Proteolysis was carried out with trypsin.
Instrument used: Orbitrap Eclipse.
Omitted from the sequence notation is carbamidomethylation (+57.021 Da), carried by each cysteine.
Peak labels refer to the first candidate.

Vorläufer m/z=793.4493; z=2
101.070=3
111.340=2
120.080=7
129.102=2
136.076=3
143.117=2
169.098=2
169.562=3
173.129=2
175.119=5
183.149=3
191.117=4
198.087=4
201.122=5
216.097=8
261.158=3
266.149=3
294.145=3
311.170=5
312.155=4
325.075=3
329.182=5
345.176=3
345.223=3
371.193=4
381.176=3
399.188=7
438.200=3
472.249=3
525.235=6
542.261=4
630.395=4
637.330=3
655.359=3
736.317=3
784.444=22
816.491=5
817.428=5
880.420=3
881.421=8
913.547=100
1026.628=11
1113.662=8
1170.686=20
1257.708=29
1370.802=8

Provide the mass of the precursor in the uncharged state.
Take the m/z, subtract 1.00728, multiply what remains by 2, and you get 1584.884 Da.

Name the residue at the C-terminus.
Arginine (R).

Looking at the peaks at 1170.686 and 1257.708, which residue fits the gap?
The gap equals 87.022 and corresponds to serine (S), which has a residue mass of 87.032.

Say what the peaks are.
175.119 y1 +R, 345.223 y3 +GL, 630.395 y6 +SVV, 816.491 y8 +SV, 913.547 y9 +P, 1026.628 y10 +L, 1113.662 y11 +S, 1170.686 y12 +G, 1257.708 y13 +S, 1370.802 y14 +L, 216.097 b2 +QS, 329.182 b3 +L, 198.087 b2-18, 311.170 b3-18, 312.155 b3-17, 399.188 b4-17, 542.261 b6-18, 101.070 a1, 784.444 prec-18(2+), 173.129 internal SL-28, 201.122 internal SL, 345.176 internal SLSG, 371.193 internal PSVS

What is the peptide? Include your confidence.
1) QSLSGSLPSVSVVGLR: very strong

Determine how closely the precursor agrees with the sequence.
With a calculated m/z of 793.4490, the error comes to +0.3 ppm.

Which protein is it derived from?
NUP210 Ig-like domain-containing protein (TGME49_297745, S8GJZ6), residues 2341 to 2356.

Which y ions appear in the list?
y1, y3, y6, y8, y9, y10, y11, y12, y13 and y14.

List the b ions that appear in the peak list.
b2 and b3.